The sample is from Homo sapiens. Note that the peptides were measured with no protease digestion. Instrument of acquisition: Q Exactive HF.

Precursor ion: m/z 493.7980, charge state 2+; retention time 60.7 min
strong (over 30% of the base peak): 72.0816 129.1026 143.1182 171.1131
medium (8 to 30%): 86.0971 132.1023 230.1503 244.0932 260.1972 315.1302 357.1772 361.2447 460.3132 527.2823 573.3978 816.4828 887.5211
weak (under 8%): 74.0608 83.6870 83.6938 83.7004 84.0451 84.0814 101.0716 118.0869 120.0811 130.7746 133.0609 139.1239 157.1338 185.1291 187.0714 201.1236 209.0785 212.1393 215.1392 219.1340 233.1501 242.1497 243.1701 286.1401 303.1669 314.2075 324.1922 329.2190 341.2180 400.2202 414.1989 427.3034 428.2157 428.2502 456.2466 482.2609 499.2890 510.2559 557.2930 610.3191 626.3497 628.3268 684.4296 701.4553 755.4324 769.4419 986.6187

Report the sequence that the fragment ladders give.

The 2+ precursor at m/z 493.7980 corresponds to a neutral mass of 985.581 Da.

y series, C-terminal residue first, counted from water plus a proton (19.018):
y1 132.1023: +113.0845 = L/I
y2 260.1972: +128.0949 = K
y3 361.2447: +101.0475 = T
y4 460.3132: +99.0685 = V
y5 573.3978: +113.0846 = L/I
y6 701.4553: +128.0575 = Q
y7 816.4828: +115.0275 = D
y8 887.5211: +71.0383 = A
Remainder from the last y ion to MH+: 99.07 = V

b series, N-terminal end first, starting from the mass of a proton (1.007):
b2 171.1131: +170.1058 = a gap, perhaps A + V, or G + L/I
b3 286.1401: +115.0270 = D
b4 414.1989: +128.0588 = Q
b5 527.2823: +113.0834 = L/I
b6 626.3497: +99.0674 = V
Beyond the last b ion, up to the whole peptide (MH+, less water): 342.23 = an unassigned stretch

Match: VADQIVTKL, calculated mass 985.581 Da. The steps do not tell L from I, so the letters chosen there are not shown by the ladders.

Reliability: very high
Assigned peaks: 132.1023 is y1 +L; 260.1972 is y2 +K; 361.2447 is y3 +T; 460.3132 is y4 +V; 573.3978 is y5 +I; 701.4553 is y6 +Q; 816.4828 is y7 +D; 887.5211 is y8 +A; 171.1131 is b2 +VA; 286.1401 is b3 +D; 414.1989 is b4 +Q; 527.2823 is b5 +I; 626.3497 is b6 +V; 428.2502 is b8²⁺ +TK; 243.1701 is y2-NH3; 684.4296 is y6-NH3; 510.2559 is b5-NH3; 143.1182 is a2; 499.2890 is a5; 187.0714 is internal-AD; 201.1236 is internal-VT; 212.1393 is internal-TK-H2O; 230.1503 is internal-TK; 242.1497 is internal-QI; 244.0932 is internal-DQ; 314.2075 is internal-IVT; 315.1302 is internal-ADQ; 329.2190 is internal-VTK; 341.2180 is internal-QIV; 357.1772 is internal-DQI; 428.2157 is internal-ADQI; 456.2466 is internal-DQIV; 72.0816 is V immonium; 74.0608 is T immonium; 84.0451 is Q-NH3 immonium; 84.0814 is K-NH3 immonium; 86.0971 is L/I immonium; 101.0716 is Q immonium